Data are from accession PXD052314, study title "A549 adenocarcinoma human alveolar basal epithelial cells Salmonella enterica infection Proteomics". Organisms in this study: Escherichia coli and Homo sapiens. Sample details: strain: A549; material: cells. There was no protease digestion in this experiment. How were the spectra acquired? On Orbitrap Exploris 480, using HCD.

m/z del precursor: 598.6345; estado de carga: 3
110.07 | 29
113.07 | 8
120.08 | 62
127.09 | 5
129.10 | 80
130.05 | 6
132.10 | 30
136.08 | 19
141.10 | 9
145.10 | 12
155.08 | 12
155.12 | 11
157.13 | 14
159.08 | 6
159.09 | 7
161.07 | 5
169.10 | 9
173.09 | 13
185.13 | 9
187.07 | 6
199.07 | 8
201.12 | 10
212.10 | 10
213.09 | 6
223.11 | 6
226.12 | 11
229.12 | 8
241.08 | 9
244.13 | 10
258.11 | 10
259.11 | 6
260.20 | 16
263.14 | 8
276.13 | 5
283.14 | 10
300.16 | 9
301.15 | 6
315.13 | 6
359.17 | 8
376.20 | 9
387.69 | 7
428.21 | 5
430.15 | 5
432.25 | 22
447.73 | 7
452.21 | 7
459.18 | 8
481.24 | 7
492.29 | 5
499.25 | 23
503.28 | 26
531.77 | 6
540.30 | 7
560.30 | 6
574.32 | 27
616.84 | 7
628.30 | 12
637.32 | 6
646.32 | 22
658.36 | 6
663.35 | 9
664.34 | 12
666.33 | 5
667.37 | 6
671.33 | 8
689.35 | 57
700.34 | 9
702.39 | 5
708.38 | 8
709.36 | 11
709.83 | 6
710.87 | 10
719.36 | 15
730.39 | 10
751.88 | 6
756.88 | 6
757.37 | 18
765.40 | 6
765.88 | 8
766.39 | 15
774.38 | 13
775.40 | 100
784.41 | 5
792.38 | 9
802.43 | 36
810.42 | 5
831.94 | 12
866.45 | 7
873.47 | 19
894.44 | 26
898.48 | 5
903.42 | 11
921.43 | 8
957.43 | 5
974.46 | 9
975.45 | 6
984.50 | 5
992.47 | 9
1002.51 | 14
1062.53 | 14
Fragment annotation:
ion	m/z
immonium F	120.08
y7+	689.35
y8+	802.43
y1+	132.10
y6+	574.32
y5+	503.28
b5-H2O+	499.25
y4+	432.25
y9+	873.47
y2+	260.20
y10+	1002.51
b3++	173.09
b7-H2O+	774.38
b6+	664.34
b8-H2O+	903.42
internal DAA	258.11
b9-H2O+	974.46
internal ALD	300.16
b7+	792.38
b9+	992.47
b8+	921.43
y7-H2O+	671.33
b2-H2O+	199.07
b7-H2O++	387.69
b8-H2O++	452.21
internal DAAG	315.13
internal GDK	301.15
b9-NH3+	975.45
y10-H2O+	984.50
y8-H2O+	784.41
y13-NH3++	666.33
b4-H2O+	428.21
Match: ESKTAFQEALDAAGDKL
Confidence in the match: 99%
Close rivals: none found
Molecular formula: C77H124N20O29; Calculated mass: 1792.8843 Da; Error: -1.5 ppm; Share of listed intensity explained: 39%; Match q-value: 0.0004; Species: Homo sapiens